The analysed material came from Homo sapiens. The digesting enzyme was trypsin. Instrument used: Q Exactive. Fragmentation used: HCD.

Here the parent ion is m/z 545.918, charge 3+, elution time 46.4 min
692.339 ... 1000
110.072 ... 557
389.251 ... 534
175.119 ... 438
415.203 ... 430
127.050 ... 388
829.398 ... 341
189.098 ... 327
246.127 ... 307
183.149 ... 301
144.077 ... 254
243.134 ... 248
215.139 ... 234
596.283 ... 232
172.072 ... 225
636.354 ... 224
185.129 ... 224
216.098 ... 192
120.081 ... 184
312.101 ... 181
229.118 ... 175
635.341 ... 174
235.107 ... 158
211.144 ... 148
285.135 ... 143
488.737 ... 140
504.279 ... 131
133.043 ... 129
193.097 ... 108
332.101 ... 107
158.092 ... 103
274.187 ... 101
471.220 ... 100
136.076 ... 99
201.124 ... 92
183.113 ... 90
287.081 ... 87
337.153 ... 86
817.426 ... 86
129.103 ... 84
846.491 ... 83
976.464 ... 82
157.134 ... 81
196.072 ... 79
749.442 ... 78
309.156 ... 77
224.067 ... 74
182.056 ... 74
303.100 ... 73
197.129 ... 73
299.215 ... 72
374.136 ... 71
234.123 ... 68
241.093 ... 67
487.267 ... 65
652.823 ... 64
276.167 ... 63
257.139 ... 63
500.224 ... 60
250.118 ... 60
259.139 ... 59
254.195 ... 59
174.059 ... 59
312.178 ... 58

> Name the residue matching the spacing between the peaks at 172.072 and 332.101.
Subtraction gives 160.029, which matches the residue mass of cysteine (C) with carbamidomethylation (160.031).

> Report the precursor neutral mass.
It comes to 1634.732 Da, via (m/z − 1.00728) × 3.

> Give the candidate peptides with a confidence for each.
#1 [Carbamidomethyl]-NC[Carbamidomethyl]LTNFHGMDLTR | 90%

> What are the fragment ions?
110.07 = immonium H, 120.08 = immonium F, 133.04 = immonium C(cam), 144.08 = a1+, 158.09 = y1-NH3+, 172.07 = b1+, 175.12 = y1+, 197.13 = internal LT-H2O, 201.12 = internal DL-CO, 215.14 = internal LT, 216.10 = internal TN, 229.12 = internal DL, 257.14 = internal FH-CO, 259.14 = y2-NH3+, 276.17 = y2+, 285.14 = internal FH, 309.16 = y5-H2O++, 332.10 = b2+, 389.25 = y3+, 415.20 = y7++, 488.74 = y8++, 500.22 = internal TNFH, 504.28 = y4+, 596.28 = y10++, 652.82 = y11++, 692.34 = y6+, 829.40 = y7+, 976.46 = y8+

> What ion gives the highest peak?
The ion observed at m/z 692.339 is y6+. It represents the last 6 residues (GMDLTR), charge 1+.

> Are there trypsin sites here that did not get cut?
Zero.

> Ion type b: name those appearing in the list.
b1 and b2.